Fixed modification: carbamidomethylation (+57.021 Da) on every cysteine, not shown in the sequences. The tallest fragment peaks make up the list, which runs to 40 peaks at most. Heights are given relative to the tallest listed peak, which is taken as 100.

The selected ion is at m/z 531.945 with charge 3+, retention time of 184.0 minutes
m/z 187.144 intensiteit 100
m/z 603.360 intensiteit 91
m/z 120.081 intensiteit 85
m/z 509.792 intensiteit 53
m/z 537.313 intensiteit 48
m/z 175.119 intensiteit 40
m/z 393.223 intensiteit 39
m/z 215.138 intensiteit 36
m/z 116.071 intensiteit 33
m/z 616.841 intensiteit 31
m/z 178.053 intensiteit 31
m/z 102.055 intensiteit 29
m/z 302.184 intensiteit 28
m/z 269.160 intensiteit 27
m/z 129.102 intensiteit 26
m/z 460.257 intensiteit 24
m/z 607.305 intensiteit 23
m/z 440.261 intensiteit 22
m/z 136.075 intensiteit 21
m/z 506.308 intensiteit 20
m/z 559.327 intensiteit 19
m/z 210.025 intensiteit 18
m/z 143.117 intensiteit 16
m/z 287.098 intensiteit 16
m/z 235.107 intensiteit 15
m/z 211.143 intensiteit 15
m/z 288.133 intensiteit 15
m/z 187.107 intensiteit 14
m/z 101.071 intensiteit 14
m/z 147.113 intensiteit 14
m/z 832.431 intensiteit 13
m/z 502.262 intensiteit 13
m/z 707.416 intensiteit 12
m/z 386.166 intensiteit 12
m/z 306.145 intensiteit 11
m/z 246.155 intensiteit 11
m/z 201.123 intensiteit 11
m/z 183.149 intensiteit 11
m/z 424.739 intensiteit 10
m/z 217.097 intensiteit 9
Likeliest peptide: TIFSALENDPLFAR (confident, 99%)
Molecular formula: C73H112N18O22 | Calculated monoisotopic mass: 1592.8199 Da | Share of listed intensity explained: 54% | Backbone bonds with an ion: 7 of 13 | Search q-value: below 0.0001 | Protein match: Peroxisomal acyl-coenzyme A oxidase 3 (ACOX3, O15254) | Protein's organism: Homo sapiens | Precursor neutral mass: 1592.813 Da | Stretches of unproven order: T1-I2, F3-E7, N8-D9
Identified fragments: 187.144 -> a2, 603.360 -> y5, 120.081 -> imm(F), 175.119 -> y1, 393.223 -> y3, 215.138 -> b2, 102.055 -> imm(E), 302.184 -> y5²⁺, 506.308 -> y4, 235.107 -> internal FS, 211.143 -> internal PL, 288.133 -> internal FSA-H2O, 832.431 -> y7, 502.262 -> b5-H2O, 306.145 -> internal FSA, 246.155 -> y2, 183.149 -> internal PL-CO, 217.097 -> internal FS-H2O
Probable second peptide in the scan: LLGQFTLIGIPPAPR, charge 3, m/z 531.65; its peaks: 440.261 -> y4, 537.313 -> y5, 559.327 -> b5, 707.416 -> y7

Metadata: Species listed for the study: Homo sapiens and Mus musculus. Proteolysis: trypsin. The spectra were recorded on Q Exactive.